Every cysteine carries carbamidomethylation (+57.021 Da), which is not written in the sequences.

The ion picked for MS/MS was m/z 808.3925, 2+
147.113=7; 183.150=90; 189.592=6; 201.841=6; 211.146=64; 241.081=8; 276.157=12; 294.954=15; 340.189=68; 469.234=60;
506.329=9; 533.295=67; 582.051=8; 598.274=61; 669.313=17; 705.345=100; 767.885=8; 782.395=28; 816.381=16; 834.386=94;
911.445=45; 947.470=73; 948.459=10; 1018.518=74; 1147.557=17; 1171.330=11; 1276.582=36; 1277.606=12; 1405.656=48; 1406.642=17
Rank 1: PLEEEALEGDGSLEK, very strong, 99%
Molecular formula: C68H110N16O29
Monoisotopic mass: 1614.7625 Da
Bond coverage: 10 of 14
From protein: Protein Aster-B (GRAMD1B, Q3KR37)
Organism: Homo sapiens
Precursor neutral mass: 1614.770 Da
Peaks accounted for: y_1 = 147.11; a_2 = 183.15; b_2 = 211.15; y_2 = 276.16; b_3 = 340.19; b_4 = 469.23; y_5 = 533.30; b_5 = 598.27; b_6 = 669.31; y_7 = 705.35; b_7 = 782.40; y_8-H2O = 816.38; y_8 = 834.39; b_8 = 911.45; y_9 = 947.47; y_10 = 1018.52; y_11 = 1147.56; y_12 = 1276.58; y_13 = 1405.66

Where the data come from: In terms of species, the sample is from Homo sapiens. Tandem mass spectra were obtained by HCD.